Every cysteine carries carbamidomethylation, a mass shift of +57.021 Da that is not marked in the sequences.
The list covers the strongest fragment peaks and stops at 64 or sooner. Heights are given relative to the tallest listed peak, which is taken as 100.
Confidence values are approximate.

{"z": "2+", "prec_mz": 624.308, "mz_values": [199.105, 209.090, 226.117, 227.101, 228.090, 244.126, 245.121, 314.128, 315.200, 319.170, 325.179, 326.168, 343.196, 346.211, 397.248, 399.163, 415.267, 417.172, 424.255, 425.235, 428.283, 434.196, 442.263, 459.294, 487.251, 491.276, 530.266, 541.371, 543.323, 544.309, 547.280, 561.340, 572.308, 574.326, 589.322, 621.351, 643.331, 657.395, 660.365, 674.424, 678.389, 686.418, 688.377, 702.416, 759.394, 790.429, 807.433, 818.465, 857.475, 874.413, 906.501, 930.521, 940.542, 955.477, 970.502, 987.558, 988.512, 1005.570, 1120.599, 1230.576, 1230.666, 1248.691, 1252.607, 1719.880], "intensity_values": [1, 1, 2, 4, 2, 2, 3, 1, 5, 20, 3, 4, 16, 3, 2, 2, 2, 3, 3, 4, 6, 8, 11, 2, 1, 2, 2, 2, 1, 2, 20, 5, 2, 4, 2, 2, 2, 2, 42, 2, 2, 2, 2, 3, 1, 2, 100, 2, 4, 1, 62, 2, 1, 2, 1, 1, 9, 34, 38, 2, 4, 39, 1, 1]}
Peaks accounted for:
- y4, 428.283
- y5, 541.371
- y9, 857.475
- y10-H2O, 970.502
- y10, 988.512
Proposed peptides:
* CVMGDGSIPAIK (90%)
Theoretical neutral mass: 1246.6050 Da | Intensity explained: 4% | Bond coverage: 4 of 11 | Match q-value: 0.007 | From protein: Disintegrin and metalloproteinase domain-containing protein 7 (Adam7, O35227) | Species: Mus musculus

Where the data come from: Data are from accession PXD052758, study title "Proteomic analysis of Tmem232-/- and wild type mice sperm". This sample is of Mus musculus origin. Experimental condition: material: sperm from caudal epididymis; time: 8 weeks old; multiplexed genotypes: Tmem232 knockout and wild type. Digest: trypsin. Spectra from timsTOF Pro. The software merged each recognised isotope cluster into one peak at charge 1.